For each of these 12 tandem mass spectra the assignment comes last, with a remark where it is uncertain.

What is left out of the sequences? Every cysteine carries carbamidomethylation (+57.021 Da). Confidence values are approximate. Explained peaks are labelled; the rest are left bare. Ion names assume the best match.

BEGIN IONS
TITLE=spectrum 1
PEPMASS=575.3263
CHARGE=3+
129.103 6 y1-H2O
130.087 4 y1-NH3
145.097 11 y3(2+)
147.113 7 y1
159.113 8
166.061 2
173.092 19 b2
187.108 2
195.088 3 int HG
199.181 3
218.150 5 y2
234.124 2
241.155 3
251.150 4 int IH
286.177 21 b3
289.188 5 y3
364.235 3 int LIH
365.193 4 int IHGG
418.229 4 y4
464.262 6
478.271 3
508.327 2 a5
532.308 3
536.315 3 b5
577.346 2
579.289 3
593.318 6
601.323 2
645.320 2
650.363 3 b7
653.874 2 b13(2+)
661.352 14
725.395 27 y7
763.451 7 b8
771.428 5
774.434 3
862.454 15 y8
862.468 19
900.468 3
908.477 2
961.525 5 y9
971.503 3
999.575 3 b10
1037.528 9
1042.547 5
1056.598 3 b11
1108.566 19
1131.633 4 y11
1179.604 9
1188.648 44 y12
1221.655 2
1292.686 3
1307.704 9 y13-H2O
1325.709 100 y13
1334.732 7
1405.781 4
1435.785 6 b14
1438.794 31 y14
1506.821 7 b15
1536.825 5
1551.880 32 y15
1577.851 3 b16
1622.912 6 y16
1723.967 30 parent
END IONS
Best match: TALIHGGLVHGLHEAAK (99%)

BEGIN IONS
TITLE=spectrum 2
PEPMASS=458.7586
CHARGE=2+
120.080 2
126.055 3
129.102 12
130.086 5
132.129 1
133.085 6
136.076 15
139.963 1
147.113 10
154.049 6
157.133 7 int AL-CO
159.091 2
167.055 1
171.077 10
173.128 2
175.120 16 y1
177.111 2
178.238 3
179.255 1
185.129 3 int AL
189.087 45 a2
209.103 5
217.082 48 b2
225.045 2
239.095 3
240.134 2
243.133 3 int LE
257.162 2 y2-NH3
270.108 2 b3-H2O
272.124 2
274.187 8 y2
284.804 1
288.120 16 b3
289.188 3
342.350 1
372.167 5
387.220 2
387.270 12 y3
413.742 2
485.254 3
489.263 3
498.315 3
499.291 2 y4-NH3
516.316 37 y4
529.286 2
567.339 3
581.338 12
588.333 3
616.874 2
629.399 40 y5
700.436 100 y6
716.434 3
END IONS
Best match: SEALELVR (99%)

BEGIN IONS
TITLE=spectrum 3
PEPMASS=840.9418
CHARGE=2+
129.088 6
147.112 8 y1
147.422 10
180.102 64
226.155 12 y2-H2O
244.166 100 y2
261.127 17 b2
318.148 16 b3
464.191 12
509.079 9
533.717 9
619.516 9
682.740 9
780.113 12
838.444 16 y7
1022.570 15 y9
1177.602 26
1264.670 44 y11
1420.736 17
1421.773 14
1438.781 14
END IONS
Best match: LM[Oxidation]GVNQAIEHNTLPK (99%)

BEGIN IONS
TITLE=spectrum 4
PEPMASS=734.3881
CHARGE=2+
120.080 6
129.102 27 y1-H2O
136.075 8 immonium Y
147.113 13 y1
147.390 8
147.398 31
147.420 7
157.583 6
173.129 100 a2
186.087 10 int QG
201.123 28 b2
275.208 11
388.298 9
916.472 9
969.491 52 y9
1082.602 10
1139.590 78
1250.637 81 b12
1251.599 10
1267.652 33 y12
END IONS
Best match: SLLQGVYSDSSLAK (80%) or another sequence or form (20%)

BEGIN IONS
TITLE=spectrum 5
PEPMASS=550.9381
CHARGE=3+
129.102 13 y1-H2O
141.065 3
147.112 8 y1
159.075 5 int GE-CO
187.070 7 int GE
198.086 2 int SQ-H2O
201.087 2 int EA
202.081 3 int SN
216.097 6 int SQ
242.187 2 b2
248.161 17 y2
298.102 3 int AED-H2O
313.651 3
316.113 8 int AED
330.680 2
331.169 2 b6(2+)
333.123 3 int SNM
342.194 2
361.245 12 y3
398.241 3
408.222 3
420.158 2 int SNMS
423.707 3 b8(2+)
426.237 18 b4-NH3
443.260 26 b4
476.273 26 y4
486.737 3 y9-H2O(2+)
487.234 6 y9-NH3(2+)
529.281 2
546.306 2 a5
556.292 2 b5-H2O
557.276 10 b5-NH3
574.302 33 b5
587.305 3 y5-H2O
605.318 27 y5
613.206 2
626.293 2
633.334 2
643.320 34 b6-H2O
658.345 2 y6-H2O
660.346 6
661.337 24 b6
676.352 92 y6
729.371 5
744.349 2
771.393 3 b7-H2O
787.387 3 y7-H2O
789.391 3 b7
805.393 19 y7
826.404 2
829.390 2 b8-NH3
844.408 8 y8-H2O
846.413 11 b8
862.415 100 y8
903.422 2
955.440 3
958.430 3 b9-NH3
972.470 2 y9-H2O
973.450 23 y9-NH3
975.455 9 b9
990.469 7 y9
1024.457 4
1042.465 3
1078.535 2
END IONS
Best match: KLSNMSQGEAEDLTK (99%)

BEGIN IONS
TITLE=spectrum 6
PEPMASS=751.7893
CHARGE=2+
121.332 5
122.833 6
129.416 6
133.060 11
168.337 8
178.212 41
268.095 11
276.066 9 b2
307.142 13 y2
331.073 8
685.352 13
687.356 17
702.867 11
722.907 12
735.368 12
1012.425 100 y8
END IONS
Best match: DCTNPGCDYICK (90%)

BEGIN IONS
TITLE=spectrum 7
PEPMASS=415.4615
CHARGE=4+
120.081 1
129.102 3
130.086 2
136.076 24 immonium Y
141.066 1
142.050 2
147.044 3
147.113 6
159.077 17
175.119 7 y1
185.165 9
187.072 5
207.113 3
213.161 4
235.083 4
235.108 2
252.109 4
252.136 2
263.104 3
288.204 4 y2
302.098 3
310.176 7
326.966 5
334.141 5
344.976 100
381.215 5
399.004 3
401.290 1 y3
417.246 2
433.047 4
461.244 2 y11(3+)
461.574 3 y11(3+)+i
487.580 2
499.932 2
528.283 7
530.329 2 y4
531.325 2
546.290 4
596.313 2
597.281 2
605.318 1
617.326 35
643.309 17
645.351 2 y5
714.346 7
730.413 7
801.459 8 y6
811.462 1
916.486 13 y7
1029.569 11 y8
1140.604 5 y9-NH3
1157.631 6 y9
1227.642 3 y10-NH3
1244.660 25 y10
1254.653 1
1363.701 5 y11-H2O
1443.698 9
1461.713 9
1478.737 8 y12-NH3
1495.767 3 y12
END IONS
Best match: YNHSQIDRDEIIR (99%)

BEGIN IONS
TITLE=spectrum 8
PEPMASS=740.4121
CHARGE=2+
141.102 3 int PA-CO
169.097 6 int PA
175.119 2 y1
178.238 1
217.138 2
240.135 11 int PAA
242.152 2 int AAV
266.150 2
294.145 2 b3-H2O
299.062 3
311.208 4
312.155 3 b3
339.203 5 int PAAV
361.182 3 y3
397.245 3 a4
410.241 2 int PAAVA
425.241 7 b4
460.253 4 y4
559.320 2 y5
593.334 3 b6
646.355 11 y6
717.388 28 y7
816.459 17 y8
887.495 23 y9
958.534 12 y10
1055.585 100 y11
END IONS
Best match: [Gln->pyro-Glu]-QSLLPAAVASVVGER (99%)

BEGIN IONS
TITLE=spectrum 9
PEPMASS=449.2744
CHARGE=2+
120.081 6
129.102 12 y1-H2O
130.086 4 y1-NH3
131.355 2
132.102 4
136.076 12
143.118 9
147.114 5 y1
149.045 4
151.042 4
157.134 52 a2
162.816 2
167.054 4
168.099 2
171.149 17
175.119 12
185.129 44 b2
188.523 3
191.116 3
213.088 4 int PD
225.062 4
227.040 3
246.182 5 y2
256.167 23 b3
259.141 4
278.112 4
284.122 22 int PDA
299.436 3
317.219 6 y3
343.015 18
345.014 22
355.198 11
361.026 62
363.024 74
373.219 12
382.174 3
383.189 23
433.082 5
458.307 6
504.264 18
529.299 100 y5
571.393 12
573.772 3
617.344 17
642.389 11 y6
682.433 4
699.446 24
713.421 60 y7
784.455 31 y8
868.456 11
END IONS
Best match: LAALPDAVK (99%)

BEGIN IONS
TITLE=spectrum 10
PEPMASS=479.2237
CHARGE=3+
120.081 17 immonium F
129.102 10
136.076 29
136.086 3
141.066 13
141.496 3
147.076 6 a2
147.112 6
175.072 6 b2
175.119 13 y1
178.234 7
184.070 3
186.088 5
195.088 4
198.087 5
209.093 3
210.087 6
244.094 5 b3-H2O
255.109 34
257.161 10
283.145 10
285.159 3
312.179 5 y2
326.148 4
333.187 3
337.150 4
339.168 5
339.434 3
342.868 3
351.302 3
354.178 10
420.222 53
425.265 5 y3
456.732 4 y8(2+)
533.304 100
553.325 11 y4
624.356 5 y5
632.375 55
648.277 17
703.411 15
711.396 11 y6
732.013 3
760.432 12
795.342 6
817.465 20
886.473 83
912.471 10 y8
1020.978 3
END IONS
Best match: SSSDFSNSAQLHR (90%)

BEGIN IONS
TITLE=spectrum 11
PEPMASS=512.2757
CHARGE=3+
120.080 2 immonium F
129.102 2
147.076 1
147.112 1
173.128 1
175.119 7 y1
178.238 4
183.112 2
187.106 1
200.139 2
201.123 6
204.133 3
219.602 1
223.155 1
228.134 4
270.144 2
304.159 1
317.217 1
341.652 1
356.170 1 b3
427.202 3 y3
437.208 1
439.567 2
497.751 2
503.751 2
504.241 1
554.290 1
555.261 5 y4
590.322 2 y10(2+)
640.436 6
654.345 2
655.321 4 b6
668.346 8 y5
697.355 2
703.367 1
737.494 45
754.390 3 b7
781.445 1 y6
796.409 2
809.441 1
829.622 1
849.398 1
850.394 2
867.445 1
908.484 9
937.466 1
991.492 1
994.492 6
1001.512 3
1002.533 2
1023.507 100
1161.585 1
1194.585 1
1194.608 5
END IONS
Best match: FAHIADVLLQHDR (90%)
Likely interfering peptide: INLSIGAYRDDIGK [z=3] - 147.112 y1, 204.133 y2, 228.134 b2, 317.217 y3, 937.466 y8, 994.492 y9, 1194.608 y11

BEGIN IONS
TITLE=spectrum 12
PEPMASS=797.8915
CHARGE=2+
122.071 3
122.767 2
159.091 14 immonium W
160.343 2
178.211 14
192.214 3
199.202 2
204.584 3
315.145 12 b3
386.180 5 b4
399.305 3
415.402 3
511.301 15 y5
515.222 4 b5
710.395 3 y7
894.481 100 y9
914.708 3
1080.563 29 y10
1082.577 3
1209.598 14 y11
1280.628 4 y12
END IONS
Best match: GAWAEWPSAQPAPAR (90%)

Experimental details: Species in the dataset: Spodoptera frugiperda and Trichoplusia ni. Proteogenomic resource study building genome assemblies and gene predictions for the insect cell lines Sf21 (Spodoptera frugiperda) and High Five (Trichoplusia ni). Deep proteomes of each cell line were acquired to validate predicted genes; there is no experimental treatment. Digestion of the proteins employed trypsin. Processing: isotope clusters collapsed and converted to charge 1; other peaks left as measured.